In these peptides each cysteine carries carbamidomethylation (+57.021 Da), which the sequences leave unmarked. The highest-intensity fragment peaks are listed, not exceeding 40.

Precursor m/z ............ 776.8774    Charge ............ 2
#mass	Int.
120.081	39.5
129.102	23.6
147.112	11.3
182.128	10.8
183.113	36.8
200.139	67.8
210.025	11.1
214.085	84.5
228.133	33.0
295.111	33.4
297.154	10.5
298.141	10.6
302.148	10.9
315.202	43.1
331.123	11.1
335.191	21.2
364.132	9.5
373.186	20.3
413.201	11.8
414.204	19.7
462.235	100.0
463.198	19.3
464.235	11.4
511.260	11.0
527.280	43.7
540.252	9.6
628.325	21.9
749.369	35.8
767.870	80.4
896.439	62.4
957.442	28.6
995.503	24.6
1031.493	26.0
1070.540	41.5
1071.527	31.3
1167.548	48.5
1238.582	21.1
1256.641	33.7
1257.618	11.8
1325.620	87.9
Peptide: QVSAGDVFGEVESTK - 0.99
Chemical formula: C66H105N17O26; Bonds covered: 9 of 14; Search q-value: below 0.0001; Species: Amycolatopsis mediterranei; Order not shown by the fragments: Q1-V2, G5-D6, G9-V11, S13-T14
Identified fragments: 147.112: y1 +K | 335.191: y3 +ST | 464.235: y4 +E | 749.369: y7 +GEV | 896.439: y8 +F | 995.503: y9 +V | 1167.548: y11 +GD | 1238.582: y12 +A | 1325.620: y13 +S | 228.133: b2 +QV | 129.102: y1-18 | 297.154: b3-18 | 298.141: b3-17 | 200.139: a2 | 767.870: prec-18(2+) | 331.123: internal SAGD | 120.081: immonium F
Likely interfering peptide: FM[+15.9949]SVIDDVTPDPAK, 2+, precursor 775.88. Ions: 295.111: b2 | 315.202: y3 | 527.280: y5 | 628.325: y6 | 1070.540: y10 | 1256.641: y12

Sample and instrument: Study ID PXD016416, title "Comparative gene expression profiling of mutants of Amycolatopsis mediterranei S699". Taxon: Amycolatopsis mediterranei S699. The sample: material: cells. Protein digestion was performed with trypsin. Instrument of acquisition: Q Exactive.